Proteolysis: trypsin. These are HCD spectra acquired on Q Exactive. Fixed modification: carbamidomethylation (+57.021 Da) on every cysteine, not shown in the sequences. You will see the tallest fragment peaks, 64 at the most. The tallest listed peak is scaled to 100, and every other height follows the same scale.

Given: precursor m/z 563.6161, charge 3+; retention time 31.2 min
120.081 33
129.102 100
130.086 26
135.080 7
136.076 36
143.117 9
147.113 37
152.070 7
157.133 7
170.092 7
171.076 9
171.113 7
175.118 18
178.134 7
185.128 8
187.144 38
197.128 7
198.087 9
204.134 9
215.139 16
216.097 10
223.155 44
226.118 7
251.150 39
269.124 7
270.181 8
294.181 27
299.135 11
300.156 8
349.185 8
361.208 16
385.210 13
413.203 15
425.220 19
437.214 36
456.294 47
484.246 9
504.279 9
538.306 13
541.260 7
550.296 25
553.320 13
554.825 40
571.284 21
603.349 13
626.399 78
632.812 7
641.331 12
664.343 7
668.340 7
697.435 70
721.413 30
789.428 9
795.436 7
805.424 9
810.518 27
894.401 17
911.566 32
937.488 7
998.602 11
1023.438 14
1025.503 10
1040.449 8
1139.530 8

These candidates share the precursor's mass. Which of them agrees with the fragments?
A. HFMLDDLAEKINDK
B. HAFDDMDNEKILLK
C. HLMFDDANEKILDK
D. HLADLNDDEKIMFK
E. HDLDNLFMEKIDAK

D - HLADLNDDEKIMFK. Matched ions (b and y): 1 for A, 2 for B, 2 for C, 14 for D and 1 for E.

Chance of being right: 99%
Peak annotations:
- 147.113: y1
- 294.181: y2
- 425.220: y3
- 538.306: y4
- 795.436: y6
- 1025.503: y8
- 1139.530: y9
- 251.150: b2
- 437.214: b4
- 550.296: b5
- 664.343: b6
- 894.401: b8
- 1023.438: b9
- 632.812: b11++
- 129.102: y1-H2O
- 130.086: y1-NH3
- 223.155: a2
- 300.156: internal-LAD
- 120.081: Imm-F